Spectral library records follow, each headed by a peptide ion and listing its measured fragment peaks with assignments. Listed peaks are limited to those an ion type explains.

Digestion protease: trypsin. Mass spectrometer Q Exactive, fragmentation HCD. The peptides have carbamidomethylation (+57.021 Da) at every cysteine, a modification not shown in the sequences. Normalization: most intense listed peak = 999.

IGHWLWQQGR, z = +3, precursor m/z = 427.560
110.0716 268 H immonium
143.1181 69 a2
158.0919 108 y1-NH3
159.0914 999 W immonium
171.1131 40 b2
175.1183 209 y1
215.1146 96 y2-NH3
232.1396 240 y2
308.1707 306 b3
343.1728 72 y3-NH3
360.1985 400 y3
381.1663 213 GHW internal
466.2547 128 a4
471.2306 377 y4-NH3
488.2560 372 y4
494.2521 227 b4
607.3325 156 b5
674.3412 96 y5
787.4156 48 y6
956.4755 49 y7-NH3
973.5022 56 y7
ID confidence: 0.99

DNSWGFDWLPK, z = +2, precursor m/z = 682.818
120.0807 179 F immonium
129.1019 140 y1-H2O
130.0861 74 y1-NH3
147.1129 205 y1
159.0913 571 W immonium
183.1485 27 LP-CO internal
202.0814 90 a2
205.0976 31 GF internal
211.1434 38 LP internal
212.0661 156 b2-H2O
213.0502 148 b2-NH3
226.1547 173 y2-H2O
230.0765 644 b2
244.1651 999 y2
246.1235 133 SW-CO internal
256.1072 28 SW-H2O internal
272.1736 35 WL-CO internal
274.1184 101 SW internal
289.1133 84 a3
299.0973 217 b3-H2O
300.0808 67 b3-NH3
300.1685 47 WL internal
302.1126 73 DW internal
317.1097 217 b3
320.1237 83 GFD internal
357.2497 131 y3
449.1817 57 FDW internal
478.2056 91 SWGF internal
485.1756 27 b4-H2O
506.2023 167 WGFD internal
542.1937 26 b5-H2O
543.3311 96 y4
658.3491 57 y5
862.4446 416 y7
1048.5319 95 y8
1135.5493 48 y9
ID confidence: 0.99

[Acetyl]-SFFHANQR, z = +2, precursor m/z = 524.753
110.0715 412 H immonium
112.0869 39 R-NH3 immonium
120.0809 999 F immonium
158.0924 49 y1-NH3
175.1188 374 y1
209.1028 46 HA internal
257.1390 41 FH-CO internal
259.1073 276 b2-H2O
277.1183 85 b2
285.1334 77 FH internal
286.1480 29 y2-NH3
303.1771 31 y2
313.1613 414 y5 2+
386.6955 93 y6 2+
400.1966 30 y3-NH3
417.2201 144 y3
471.2271 43 y4-NH3
488.2564 585 y4
516.2400 26 parent-NH3 2+
561.2437 53 b4
608.2897 44 y5-NH3
625.3152 568 y5
772.3799 196 y6
919.4549 31 y7
ID confidence: 0.99